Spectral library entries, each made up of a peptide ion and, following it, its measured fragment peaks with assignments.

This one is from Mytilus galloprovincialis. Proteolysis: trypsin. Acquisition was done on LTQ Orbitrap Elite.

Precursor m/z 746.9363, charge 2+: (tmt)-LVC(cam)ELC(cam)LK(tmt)
133.043 4 imm C(cam)
186.153 5
188.160 11
229.167 6
230.170 100 cleaved tag
251.248 38
253.242 40
253.254 35
255.261 50
257.255 53
257.267 63
259.262 83
259.275 63
261.268 77
290.081 9
315.259 33 a1
343.255 47 b1
351.311 8
376.276 20 y1
389.149 4 int. VC(cam)E
403.164 5 int. C(cam)EL
414.329 5 a2
442.323 20 b2
489.360 12 y2
574.359 7 a3
602.353 10 b3
649.390 19 y3
703.402 13 a4
731.396 25 b4
762.476 8 y4
844.482 8 b5
913.491 4
976.516 9 a6
1004.512 8 b6
1051.549 9 y6
1150.620 5 y7
1263.680 4
1334.734 18
1337.727 4
1338.749 5
How sure: very strong

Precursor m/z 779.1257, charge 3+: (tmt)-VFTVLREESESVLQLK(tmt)
136.076 12
186.153 10
230.170 81 cleaved tag
251.247 73
253.167 9
253.254 100
257.255 94
257.267 64
259.262 86
259.275 69
261.269 84
301.245 17 a1
329.239 20 b1
376.276 29 y1
476.307 8 b2
489.360 21 y2
577.356 21 b3
676.421 29 b4
730.504 11 y4
789.504 8 b5
819.689 7
864.688 7
875.458 9
916.603 10 y6
928.577 16 b6-17
1030.467 8
1089.119 10
1172.439 8
1218.978 7
1252.343 9
1261.714 10 y9
1323.903 8
1428.202 10
1547.861 8
1577.868 13
1663.472 9
1690.950 13
1873.092 10
1927.609 11
1992.646 9
How sure: very strong

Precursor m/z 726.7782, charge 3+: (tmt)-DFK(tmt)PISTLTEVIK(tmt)
110.070 35
120.080 14 imm F
136.075 8
159.091 12
188.158 9
230.168 97 cleaved tag
248.179 18
251.246 89
253.252 100
255.246 84
255.259 77
257.253 98
259.260 82
259.272 83
261.266 92
345.194 15 b1
376.273 40 y1
425.262 8 b3^2+
464.267 13 a2
489.356 27 y2
492.262 9 b2
509.287 7
588.424 16 y3
692.393 10
695.397 8
716.372 29
717.466 9 y4
818.512 17 y5
849.515 9 b3
1031.653 10 a5
1059.650 10 b5
1138.619 9
1146.671 15
1219.729 12 a7
1247.720 21 b7
1329.788 8
1332.799 7
1360.811 9 b8
1461.852 9 b9
1590.886 16
How sure: very strong

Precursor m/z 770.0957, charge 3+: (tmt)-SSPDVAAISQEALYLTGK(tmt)
103.398 19
110.070 24
136.075 40 imm Y
175.118 20
216.097 31
221.091 23
230.169 79 cleaved tag
251.246 45
253.240 43
253.253 43
255.260 40
257.254 48
257.267 36
259.273 39
261.268 54
376.274 26 y1
382.366 47
534.341 48 y3
616.310 51 b4
630.360 18
647.425 25 y4
701.682 20
715.382 53 b5
786.414 35 b6
810.481 26 y5
857.457 100 b7
970.529 26 b8
1092.518 25
1177.014 26
1287.339 24
1293.357 20
1425.611 22
1569.602 21
1681.120 28
1763.756 27
1838.853 21
1907.362 27
1949.827 21
1951.926 22
1967.215 23
How sure: very strong